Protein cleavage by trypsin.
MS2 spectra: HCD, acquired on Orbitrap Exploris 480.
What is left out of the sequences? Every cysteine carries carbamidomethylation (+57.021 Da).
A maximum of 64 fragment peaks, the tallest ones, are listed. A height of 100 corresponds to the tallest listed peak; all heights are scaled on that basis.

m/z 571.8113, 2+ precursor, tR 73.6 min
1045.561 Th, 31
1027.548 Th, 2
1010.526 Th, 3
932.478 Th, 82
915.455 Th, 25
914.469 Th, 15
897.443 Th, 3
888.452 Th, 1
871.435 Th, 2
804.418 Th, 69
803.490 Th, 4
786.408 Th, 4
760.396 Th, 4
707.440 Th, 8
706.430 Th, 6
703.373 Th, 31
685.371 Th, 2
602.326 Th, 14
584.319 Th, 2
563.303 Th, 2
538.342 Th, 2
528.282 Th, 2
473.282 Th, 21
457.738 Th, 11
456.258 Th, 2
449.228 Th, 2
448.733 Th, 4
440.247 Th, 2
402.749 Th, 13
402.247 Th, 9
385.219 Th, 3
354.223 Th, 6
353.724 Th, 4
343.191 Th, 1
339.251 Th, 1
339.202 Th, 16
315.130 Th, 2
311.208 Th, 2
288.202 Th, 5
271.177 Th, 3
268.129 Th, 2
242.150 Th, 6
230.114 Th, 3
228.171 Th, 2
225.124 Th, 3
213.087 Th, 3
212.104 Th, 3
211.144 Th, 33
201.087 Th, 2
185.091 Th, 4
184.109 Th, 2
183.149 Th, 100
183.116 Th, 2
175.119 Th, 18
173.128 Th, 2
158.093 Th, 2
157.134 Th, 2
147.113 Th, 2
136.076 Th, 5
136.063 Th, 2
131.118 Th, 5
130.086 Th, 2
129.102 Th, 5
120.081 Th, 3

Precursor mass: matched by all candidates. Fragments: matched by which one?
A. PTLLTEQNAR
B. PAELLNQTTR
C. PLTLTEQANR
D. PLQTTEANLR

The answer is PLQTTEANLR, option D. Matching the b and y ions to the spectrum gives 2 for A, 2 for B, 4 for C and 12 for D.

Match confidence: secure
Assignments: {"y1": 175.119, "y2": 288.202, "y3": 402.247, "y4": 473.282, "y5": 602.326, "y6": 703.373, "y7": 804.418, "y8": 932.478, "y9": 1045.561, "b2": 211.144, "b3": 339.202, "b4": 440.247, "y1-NH3": 158.093, "y2-NH3": 271.177, "y3-NH3": 385.219, "y4-NH3": 456.258, "y5-H2O": 584.319, "y7-H2O": 786.408, "y8-H2O": 914.469, "y8-NH3": 915.455, "y8-H2O++": 457.738, "y9-H2O": 1027.548, "a2": 183.149, "a3": 311.208, "precursor-NH3++": 563.303, "internal EA": 201.087, "internal QT-H2O": 212.104, "internal QT": 230.114, "internal LQ": 242.150, "internal EAN": 315.130}